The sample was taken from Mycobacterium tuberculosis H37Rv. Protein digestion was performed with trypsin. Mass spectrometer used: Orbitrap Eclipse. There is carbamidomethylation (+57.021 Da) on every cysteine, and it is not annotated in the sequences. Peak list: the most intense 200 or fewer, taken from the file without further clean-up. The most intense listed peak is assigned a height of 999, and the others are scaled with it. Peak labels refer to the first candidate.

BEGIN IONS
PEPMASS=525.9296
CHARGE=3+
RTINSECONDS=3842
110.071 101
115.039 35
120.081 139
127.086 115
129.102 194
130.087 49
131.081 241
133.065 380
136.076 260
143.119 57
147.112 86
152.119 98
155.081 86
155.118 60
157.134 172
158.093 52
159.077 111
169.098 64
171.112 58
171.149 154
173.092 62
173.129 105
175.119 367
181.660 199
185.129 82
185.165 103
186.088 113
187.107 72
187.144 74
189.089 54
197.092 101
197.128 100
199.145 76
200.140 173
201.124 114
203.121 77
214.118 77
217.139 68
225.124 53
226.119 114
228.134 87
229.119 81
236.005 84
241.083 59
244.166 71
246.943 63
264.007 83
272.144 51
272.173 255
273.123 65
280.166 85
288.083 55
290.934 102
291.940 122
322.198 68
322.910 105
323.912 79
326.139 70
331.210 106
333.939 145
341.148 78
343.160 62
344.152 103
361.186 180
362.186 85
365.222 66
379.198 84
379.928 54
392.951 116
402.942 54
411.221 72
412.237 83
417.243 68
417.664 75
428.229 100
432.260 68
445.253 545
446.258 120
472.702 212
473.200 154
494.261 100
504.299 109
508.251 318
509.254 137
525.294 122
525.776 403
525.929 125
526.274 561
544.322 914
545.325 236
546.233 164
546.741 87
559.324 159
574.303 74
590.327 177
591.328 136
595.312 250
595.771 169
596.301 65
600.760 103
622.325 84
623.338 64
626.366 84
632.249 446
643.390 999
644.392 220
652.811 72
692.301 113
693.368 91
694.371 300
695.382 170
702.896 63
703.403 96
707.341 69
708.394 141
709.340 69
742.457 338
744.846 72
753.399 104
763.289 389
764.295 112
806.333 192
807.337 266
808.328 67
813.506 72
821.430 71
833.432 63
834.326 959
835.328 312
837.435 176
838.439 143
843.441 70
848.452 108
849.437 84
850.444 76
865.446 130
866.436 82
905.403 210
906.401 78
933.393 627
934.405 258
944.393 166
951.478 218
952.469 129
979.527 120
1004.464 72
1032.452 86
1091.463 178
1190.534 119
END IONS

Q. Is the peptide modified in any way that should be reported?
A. None.

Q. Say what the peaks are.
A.
y1-NH3+: 158.093
y1+: 175.119
y6++: 322.198
y3+: 331.210
b7++: 417.664
y4-NH3+: 428.229
y4+: 445.253
y4+ M+1: 446.258
prec+++: 525.929
y5+: 544.322
y5+ M+1: 545.325
y6-NH3+: 626.366
b5+: 632.249
y6+: 643.390
y6+ M+1: 644.392
y7+: 742.457
b6+: 763.289
b6+ M+1: 764.295
a7+: 806.333
y8+: 813.506
b7+: 834.326
b7+ M+1: 835.328
a8+: 905.403
a8+ M+1: 906.401
b8+: 933.393
b8+ M+1: 934.405
a9+: 1004.464
b9+: 1032.452

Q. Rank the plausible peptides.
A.
  MRNDDMAVVVNGVR (0.99)
Probably co-isolated: SANIVFHDCDLER, 3+, precursor 525.91. Ions: b2+ 159.077, y5+ 692.301, y6+ 807.337, y7+ 944.393, y8+ 1091.463, y9+ 1190.534